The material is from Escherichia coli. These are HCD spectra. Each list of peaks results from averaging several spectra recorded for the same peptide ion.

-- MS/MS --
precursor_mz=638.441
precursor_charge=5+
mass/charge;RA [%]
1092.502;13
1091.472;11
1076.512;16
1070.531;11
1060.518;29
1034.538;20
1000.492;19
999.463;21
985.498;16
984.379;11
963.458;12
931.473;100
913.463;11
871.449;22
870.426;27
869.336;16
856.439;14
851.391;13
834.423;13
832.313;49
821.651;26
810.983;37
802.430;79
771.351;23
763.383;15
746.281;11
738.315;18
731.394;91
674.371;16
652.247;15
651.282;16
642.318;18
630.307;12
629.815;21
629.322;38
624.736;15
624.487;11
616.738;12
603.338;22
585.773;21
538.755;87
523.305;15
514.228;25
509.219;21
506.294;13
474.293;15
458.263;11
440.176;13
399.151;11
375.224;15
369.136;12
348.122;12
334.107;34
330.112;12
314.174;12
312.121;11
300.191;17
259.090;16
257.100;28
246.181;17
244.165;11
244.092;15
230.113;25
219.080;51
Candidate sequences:
1. SMDMTQPEGEHSAHEGM[Oxidation]EGM[Oxidation]DMSHAESAH, possible
2. SMDM[Oxidation]TQPEGEHSAHEGMEGM[Oxidation]DMSHAESAH, unlikely
3. SMDM[Oxidation]TQPEGEHSAHEGM[Oxidation]EGMDMSHAESAH, unlikely
Too few site-determining ions to place the modification firmly.
Source protein: Cytochrome bo(3) ubiquinol oxidase subunit 2 (cyoA, P0ABJ1)
Fragment assignments (first sequence): y5 at 514.228, y6 at 651.282, y7 at 738.315, y9 at 984.379, y23+++ at 832.313, b2 at 219.080, b3 at 334.107